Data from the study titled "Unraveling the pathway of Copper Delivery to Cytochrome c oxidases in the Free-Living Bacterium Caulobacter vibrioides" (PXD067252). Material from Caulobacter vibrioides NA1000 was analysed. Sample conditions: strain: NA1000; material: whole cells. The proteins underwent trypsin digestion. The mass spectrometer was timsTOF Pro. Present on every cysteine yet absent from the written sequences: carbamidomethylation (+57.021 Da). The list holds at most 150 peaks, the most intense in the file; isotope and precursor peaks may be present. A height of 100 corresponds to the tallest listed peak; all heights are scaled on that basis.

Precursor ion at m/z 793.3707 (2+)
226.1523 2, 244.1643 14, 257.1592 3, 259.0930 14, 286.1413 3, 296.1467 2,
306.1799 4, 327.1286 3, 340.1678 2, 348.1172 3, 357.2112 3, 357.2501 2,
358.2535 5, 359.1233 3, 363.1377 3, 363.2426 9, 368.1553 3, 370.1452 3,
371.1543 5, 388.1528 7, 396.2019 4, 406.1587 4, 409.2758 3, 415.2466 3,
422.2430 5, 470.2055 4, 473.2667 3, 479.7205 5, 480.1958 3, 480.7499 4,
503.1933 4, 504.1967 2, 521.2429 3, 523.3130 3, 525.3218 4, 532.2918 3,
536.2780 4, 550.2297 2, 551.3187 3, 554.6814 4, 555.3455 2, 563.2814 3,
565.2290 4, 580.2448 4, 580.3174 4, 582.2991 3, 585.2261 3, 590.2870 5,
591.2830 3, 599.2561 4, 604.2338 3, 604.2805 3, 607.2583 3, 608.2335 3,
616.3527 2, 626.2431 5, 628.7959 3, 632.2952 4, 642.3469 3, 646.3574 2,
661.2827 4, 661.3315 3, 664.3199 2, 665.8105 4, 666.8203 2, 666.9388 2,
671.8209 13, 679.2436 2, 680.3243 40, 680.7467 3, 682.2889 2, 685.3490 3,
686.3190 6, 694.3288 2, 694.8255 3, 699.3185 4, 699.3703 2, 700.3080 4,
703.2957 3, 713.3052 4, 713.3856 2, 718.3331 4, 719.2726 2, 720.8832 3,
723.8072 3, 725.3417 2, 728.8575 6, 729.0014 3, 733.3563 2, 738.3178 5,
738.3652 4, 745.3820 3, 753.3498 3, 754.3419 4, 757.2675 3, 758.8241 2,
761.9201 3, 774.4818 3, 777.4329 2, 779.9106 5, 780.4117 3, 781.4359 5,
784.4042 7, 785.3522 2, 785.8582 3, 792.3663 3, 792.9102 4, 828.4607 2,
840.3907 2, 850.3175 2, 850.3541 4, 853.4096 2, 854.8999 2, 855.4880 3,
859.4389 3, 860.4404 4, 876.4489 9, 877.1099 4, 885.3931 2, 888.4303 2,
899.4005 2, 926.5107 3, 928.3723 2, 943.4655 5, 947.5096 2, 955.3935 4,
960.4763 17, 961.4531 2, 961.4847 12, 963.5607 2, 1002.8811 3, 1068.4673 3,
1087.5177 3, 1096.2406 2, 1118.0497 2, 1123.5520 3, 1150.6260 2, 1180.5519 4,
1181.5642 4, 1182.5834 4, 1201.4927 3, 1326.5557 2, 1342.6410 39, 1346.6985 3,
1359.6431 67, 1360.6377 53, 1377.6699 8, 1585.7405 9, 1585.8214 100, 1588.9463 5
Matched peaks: y(2) 244.16, y(3) 357.25, y(5) 616.35, y(6) 745.38, y(7) 859.44, y(8) 960.48, y(8)^2 480.75, y(9) 1123.55, y(10) 1180.55, y(11)^2 664.32, b(2) 259.09, b(3) 406.16, b(5) 626.24, y(2)-18 226.15, y(8)-17 943.47, b(3)-18 388.15, b(5)-18 608.23, y(8) isotope 961.48, y(10) isotope 1181.56
Best candidate: EQ[Deamidated]FGYTNEMQIPK, 70%
Neutral mass: 1584.727 Da